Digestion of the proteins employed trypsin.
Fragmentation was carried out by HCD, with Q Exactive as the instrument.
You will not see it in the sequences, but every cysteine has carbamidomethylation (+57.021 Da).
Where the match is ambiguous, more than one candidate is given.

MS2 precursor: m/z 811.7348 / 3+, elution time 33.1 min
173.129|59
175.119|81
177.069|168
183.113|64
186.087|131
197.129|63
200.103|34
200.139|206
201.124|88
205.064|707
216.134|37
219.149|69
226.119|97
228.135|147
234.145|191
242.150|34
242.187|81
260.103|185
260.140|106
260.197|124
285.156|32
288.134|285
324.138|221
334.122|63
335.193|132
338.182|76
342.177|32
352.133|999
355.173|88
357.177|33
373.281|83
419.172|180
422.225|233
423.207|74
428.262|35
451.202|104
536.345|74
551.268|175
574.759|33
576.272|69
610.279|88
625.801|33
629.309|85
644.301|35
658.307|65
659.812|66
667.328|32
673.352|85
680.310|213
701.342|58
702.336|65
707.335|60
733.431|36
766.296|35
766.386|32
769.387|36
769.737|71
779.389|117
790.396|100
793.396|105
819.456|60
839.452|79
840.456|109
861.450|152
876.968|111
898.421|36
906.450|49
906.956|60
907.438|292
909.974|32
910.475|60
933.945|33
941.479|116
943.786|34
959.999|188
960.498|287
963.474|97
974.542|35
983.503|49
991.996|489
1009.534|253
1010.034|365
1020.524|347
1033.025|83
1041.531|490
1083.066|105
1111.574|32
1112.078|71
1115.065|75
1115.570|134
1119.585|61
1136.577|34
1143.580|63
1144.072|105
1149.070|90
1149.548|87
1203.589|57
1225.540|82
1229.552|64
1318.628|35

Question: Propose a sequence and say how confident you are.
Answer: M[+15.9949]GFVTARPQM[+15.9949]YVLNIEESTSK
Reliability: 0.99

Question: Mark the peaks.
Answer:
ion	m/z
int. VT-CO	173.13
a(2)	177.07
int. VT-H2O	183.11
int. LN-CO	200.14
int. VT	201.12
b(2)	205.06
y(2)-H2O	216.13
int. PQ	226.12
int. LN	228.14
y(2)	234.15
b(3)-CH4SO	288.13
a(3)	324.14
b(3)-H2O	334.12
y(3)	335.19
b(3)	352.13
int. NIE	357.18
y(4)	422.23
a(4)	423.21
int. VTAR	428.26
b(4)	451.20
y(5)	551.27
b(10)++	576.27
y(6)	680.31
b(12)++	707.34
b(7)	779.39
parent-CH4SO+++	790.40
y(7)	793.40
y(8)	907.44
y(16)++	941.48
y(17)-CH4SO++	960.00
y(17)-CH4SO++ M+1	960.50
y(17)++	992.00
y(18)-CH4SO++	1009.53
y(18)-CH4SO++ M+1	1010.03
y(9)	1020.52
y(18)-NH3++	1033.03
y(18)++	1041.53
y(19)-CH4SO++	1083.07
y(20)-CH4SO++	1111.57
y(20)-CH4SO++ M+1	1112.08
y(19)++	1115.07
y(19)++ M+1	1115.57
y(10)	1119.59
y(20)++	1143.58
y(20)++ M+1	1144.07